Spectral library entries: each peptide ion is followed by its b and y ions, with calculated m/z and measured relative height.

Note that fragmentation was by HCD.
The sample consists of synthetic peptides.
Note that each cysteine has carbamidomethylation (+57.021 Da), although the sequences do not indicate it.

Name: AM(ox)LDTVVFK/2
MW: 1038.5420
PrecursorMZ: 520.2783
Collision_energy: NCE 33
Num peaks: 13
147.1128 38 y1
219.0798 59 b2
294.1812 65 y2
332.1638 5 b3
393.2496 34 y3
447.1908 4 b4
484.7597 7 y8^2
492.3181 9 y4
593.3657 27 y5
647.3069 2 b6
708.3926 53 y6
821.4767 100 y7
968.5121 2 y8

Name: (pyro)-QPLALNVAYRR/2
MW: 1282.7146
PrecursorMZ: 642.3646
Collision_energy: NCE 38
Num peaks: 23
175.1190 67 y1
209.0921 29 b2
322.1761 28 b3
331.2201 3 y2
332.6981 5 y5^2
389.7196 8 y6^2
393.2133 100 b4
446.2616 12 y7^2
481.7802 13 y8^2
494.2834 5 y3
506.2973 21 b5
538.3222 5 y9^2
565.3205 13 y4
586.8486 1 y10^2
620.3402 7 b6
664.3889 8 y5
719.4086 15 b7
778.4318 16 y6
790.4457 1 b8
891.5159 8 y7
962.5530 4 y8
1075.6371 2 y9
1109.6102 7 b10

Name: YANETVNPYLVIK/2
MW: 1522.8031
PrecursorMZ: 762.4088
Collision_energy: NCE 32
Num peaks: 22
147.1128 33 y1
235.1077 65 b2
260.1969 39 y2
349.1506 43 b3
359.2653 37 y3
366.7364 2 y6^2
423.7578 2 y7^2
472.3493 24 y4
478.1932 18 b4
579.2409 7 b5
635.4127 7 y5
678.3093 4 b6
732.4655 100 y6
792.3522 4 b7
846.5084 95 y7
945.5768 59 y8
1046.6245 68 y9
1052.4684 2 b9
1165.5524 2 b10
1175.6670 25 y10
1289.7100 24 y11
1360.7471 8 y12

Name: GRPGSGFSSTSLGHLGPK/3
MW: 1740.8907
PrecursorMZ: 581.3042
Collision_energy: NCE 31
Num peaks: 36
147.1128 6 y1
214.1299 10 b2
244.1656 11 y2
276.1686 4 y5^2
301.1870 27 y3
304.6794 8 y6^2
330.1666 18 b7^2
361.2214 11 y7^2
373.6826 26 b8^2
404.7374 14 y8^2
414.2711 26 y4
417.1987 8 b9^2
455.2613 14 y9^2
467.7225 4 b10^2
498.7773 7 y10^2
511.2385 5 b11^2
512.2576 40 b6
542.2933 5 y11^2
551.3300 15 y5
608.3515 100 y6
659.3260 46 b7
664.8207 9 b14^2
716.3650 1 y15^2
721.4355 46 y7
746.3580 36 b8
749.8735 8 b16^2
764.8914 5 y16^2
808.4676 73 y8
833.3900 23 b9
909.5153 29 y9
934.4377 8 b10
996.5472 15 y10
1021.4697 12 b11
1083.5793 9 y11
1134.5538 3 b12
1191.5753 4 b13

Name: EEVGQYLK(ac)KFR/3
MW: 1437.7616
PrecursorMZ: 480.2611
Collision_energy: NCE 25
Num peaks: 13
259.0925 4 b2
310.6976 2 y4^2
322.1874 2 y2
367.2396 3 y5^2
448.7713 17 y6^2
450.2823 2 y3
512.8005 6 y7^2
541.3113 100 y8^2
590.8455 40 y9^2
620.3879 3 y4
655.3668 2 y10^2
733.4719 2 y5
896.5353 3 y6